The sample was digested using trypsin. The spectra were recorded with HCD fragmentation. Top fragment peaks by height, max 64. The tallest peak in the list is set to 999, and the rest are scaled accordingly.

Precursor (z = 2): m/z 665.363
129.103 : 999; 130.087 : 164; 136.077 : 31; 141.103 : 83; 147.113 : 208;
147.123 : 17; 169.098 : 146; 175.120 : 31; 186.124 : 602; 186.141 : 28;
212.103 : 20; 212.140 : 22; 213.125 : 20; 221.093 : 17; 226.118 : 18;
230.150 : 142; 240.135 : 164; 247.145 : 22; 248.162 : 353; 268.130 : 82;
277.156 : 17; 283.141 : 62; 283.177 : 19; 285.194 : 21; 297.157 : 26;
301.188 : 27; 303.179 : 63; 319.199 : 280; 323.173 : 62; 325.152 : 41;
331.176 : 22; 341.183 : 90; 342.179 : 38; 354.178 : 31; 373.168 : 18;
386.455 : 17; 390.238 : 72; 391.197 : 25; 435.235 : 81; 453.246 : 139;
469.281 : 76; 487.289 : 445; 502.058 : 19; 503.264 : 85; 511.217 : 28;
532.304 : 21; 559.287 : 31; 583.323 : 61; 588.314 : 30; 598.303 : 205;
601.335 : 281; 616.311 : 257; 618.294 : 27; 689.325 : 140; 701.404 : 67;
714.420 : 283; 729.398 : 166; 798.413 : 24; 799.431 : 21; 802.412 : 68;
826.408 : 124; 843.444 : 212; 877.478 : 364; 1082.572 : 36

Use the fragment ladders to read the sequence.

The precursor, m/z 665.363 with charge state 2+, has neutral mass 1328.711 Da.

Reading from the C-terminal end, the y series starts at water plus a proton (19.018):
y1 147.113: +128.095 = K
y2 248.162: +101.049 = T
y3 319.199: +71.037 = A
y4 390.238: +71.039 = A
y5 487.289: +97.051 = P
y6 601.335: +114.046 = N
y7 714.420: +113.085 = L/I
y8 877.478: +163.058 = Y
Delta (MH+ - last y): 452.24 = a gap, left open

b series | from N-terminus | start H+ (1.007):
b(n) 268.130: +267.123 = a gap, left open
b(n) 325.152: +57.022 = G
b(n) 453.246: +128.094 = K
b(n) 616.311: +163.065 = Y
b(n) 729.398: +113.087 = L/I
b(n) 843.444: +114.046 = N
b(n) 1082.572: +239.128 = a gap, left open
Last b ion to MH+ minus water: 229.14 = a gap, perhaps K + T

So far the sequence reads (267.123 Da)GKYLNPAATK, with masses in place of the unread parts. L is written for L/I.

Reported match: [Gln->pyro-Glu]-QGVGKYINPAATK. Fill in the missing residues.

267.123 = [Gln->pyro-Glu]-QGV (calculated 267.122)
Its calculated mass is 1328.709 Da, and the precursor gives 1328.711.

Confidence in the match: 99%
Peak annotations:
m/z 147.113: y1
m/z 248.162: y2
m/z 319.199: y3
m/z 390.238: y4
m/z 487.289: y5
m/z 601.335: y6
m/z 714.420: y7
m/z 877.478: y8
m/z 268.130: b3
m/z 325.152: b4
m/z 453.246: b5
m/z 616.311: b6
m/z 729.398: b7
m/z 843.444: b8
m/z 1082.572: b11
m/z 129.103: y1-H2O
m/z 130.087: y1-NH3
m/z 230.150: y2-H2O
m/z 301.188: y3-H2O
m/z 469.281: y5-H2O
m/z 583.323: y6-H2O
m/z 435.235: b5-H2O
m/z 598.303: b6-H2O
m/z 826.408: b8-NH3
m/z 240.135: a3
m/z 297.157: a4
m/z 588.314: a6
m/z 701.404: a7
m/z 141.103: int PA-CO
m/z 169.098: int PA
m/z 186.124: int GK
m/z 212.103: int NP
m/z 277.156: int YI
m/z 283.141: int NPA
m/z 285.194: int VGK
m/z 341.183: int PAAT
m/z 354.178: int NPAA
m/z 391.197: int YIN
m/z 136.077: Imm-Y